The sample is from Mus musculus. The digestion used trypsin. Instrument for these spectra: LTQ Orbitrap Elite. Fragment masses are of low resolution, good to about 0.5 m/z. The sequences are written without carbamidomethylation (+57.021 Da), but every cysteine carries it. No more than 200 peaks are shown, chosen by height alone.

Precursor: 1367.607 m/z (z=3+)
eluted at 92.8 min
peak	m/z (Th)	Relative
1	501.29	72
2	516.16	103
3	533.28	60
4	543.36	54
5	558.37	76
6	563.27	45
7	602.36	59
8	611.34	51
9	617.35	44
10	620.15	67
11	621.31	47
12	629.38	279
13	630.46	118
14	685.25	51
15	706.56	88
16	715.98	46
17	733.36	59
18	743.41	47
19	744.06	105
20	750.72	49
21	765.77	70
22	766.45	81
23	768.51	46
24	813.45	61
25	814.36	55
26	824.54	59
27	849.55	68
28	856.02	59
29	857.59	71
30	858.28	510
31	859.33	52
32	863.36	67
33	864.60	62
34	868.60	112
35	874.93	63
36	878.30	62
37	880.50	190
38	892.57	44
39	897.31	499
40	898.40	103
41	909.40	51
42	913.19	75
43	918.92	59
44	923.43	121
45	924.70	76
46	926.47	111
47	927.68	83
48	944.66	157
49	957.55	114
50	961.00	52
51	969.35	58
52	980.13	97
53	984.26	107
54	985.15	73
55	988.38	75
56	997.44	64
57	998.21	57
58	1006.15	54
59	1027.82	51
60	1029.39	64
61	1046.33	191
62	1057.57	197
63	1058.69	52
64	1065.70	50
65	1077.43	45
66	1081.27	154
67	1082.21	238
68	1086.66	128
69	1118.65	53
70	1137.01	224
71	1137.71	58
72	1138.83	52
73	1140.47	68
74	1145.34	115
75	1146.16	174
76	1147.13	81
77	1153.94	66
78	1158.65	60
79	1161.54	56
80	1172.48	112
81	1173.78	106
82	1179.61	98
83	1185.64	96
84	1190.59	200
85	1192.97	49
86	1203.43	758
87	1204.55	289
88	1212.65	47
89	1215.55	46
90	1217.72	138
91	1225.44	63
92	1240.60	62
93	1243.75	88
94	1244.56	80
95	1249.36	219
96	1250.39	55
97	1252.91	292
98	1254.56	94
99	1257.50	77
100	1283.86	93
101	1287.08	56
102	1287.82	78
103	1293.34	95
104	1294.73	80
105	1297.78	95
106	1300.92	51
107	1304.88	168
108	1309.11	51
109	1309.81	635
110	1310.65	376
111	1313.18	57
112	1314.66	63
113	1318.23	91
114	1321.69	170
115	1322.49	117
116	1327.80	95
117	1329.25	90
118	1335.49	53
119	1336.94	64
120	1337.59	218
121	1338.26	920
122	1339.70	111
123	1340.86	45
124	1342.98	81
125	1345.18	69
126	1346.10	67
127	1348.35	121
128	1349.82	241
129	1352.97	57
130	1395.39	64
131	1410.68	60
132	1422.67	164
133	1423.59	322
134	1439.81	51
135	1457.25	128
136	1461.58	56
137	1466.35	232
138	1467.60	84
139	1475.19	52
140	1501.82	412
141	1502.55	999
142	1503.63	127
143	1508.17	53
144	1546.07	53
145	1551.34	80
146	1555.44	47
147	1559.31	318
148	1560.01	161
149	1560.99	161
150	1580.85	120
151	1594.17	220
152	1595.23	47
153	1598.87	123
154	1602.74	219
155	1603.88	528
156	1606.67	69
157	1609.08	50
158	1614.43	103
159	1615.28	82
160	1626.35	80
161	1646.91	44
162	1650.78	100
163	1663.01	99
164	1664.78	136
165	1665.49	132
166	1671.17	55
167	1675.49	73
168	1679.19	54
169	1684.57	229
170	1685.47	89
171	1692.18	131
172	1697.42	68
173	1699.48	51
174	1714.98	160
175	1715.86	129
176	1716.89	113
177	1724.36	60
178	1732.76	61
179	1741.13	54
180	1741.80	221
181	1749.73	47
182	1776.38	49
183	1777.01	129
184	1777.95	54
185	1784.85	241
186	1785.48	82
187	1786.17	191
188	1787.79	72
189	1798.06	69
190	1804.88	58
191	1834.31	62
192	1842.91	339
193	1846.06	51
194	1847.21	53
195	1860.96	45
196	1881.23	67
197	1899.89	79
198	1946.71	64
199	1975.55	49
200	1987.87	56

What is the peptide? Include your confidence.
(+42.01)-MMNNSNYSDASGLGLVDEADEMPSTEKDLAEDAPWKK
Posterior probability: 99%

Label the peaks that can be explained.
b4-NH3 516.16; b4 533.28; y4 558.37; b5 620.15; y5 629.38; y5 13C 630.46; y15++ 858.28; b7 897.31; b7 13C 898.40; y8-H2O 926.47; y8 944.66; b8 984.26; b8 13C 985.15; y9 1057.57; y9 13C 1058.69; y19++ or b9-H2O 1081.27; y10 1172.48; y21++ 1203.43; y22++ 1252.91; b11 1257.50; y24++ 1337.59; y26++ 1422.67; y27++ 1466.35; y28++ 1501.82; y29++ 1559.31; y30++ 1602.74; y31++ 1684.57; y15 1714.98; y15 13C 1715.86; y32++ 1741.80; y33++ 1784.85